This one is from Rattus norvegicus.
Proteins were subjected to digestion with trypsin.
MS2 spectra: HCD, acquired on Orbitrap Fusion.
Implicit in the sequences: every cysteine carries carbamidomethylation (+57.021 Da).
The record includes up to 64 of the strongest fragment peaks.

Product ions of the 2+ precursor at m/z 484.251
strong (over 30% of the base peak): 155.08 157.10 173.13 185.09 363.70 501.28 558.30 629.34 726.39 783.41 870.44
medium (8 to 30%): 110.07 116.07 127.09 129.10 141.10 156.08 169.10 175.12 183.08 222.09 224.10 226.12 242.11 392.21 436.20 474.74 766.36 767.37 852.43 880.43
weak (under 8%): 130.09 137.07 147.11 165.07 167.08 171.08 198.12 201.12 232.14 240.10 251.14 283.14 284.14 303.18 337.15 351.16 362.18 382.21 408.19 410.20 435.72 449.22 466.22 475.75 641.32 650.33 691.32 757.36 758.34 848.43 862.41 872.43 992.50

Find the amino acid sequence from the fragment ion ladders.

The 2+ precursor ion, m/z 484.251, has neutral mass 966.487 Da.

y series, reading in from the C-terminus, initial value water plus a proton (19.018):
y1 175.12: +156.10 = R
y? 303.18: +128.06 = maybe Q, or A + G; order not shown
y? 501.28: +198.10 = maybe P + T; order not shown
y? 558.30: +57.02 = G
y? 629.34: +71.04 = A
y? 726.39: +97.05 = P
y? 783.41: +57.02 = G
y? 870.44: +87.03 = S
The whole peptide (MH+) lies 97.05 above the last y ion, matching P

b-ion ladder, read starting at the N-terminus, from a single proton (1.007):
b2 185.09: +184.08 = maybe P + S; order not shown
b3 242.11: +57.02 = G
b5 410.20: +168.09 = maybe A + P; order not shown

Putting the steps together: PSGPAG{198.10}{128.06}R. This is not a full sequence.

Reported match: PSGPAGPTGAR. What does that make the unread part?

- PT: calculated 198.100, observed 198.10
- GA: calculated 128.059, observed 128.06
Calculated mass 966.488 Da; observed 966.487 Da.

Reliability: near certain, 99%
Matched peaks:
175.12  y1
303.18  y3
501.28  y5
251.14  y5^2
558.30  y6
629.34  y7
726.39  y8
363.70  y8^2
783.41  y9
392.21  y9^2
870.44  y10
185.09  b2
242.11  b3
410.20  b5
852.43  y10-18
167.08  b2-18
224.10  b3-18
449.22  b6-18
157.10  a2
382.21  a5
127.09  int. GP-28
141.10  int. PA-28
155.08  int. GP
169.10  int. PA
226.12  int. GPA
283.14  int. GPAG